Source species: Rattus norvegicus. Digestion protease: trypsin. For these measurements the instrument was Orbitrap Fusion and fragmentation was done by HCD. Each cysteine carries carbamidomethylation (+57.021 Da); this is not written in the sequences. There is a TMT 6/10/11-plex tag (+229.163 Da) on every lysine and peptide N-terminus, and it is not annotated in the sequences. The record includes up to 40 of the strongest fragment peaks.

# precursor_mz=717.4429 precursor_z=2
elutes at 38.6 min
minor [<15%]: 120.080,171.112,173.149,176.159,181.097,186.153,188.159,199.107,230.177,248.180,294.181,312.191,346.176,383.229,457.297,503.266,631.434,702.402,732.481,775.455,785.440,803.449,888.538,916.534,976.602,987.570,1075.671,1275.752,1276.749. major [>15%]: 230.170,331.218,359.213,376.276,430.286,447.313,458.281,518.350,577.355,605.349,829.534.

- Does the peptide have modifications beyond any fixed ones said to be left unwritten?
  No, none to report.

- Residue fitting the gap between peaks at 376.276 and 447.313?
  That is a gap of 71.037, so it matches alanine (A) (residue mass 71.037).

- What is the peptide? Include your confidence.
  EVFPTLAAK
Confidence: high

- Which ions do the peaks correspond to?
  120.080: immonium F; 171.112: int PT-CO; 181.097: int PT-H2O; 199.107: int PT; 230.170: tag ion; 294.181: int PTL-H2O; 312.191: int PTL; 331.218: a1; 346.176: int FPT; 359.213: b1; 376.276: y1; 383.229: int PTLA; 430.286: a2; 447.313: y2; 458.281: b2; 518.350: y3; 577.355: a3; 605.349: b3; 631.434: y4; 702.402: b4; 732.481: y5; 775.455: a5; 785.440: b5-H2O; 803.449: b5; 829.534: y6; 888.538: a6; 916.534: b6; 976.602: y7; 987.570: b7; 1075.671: y8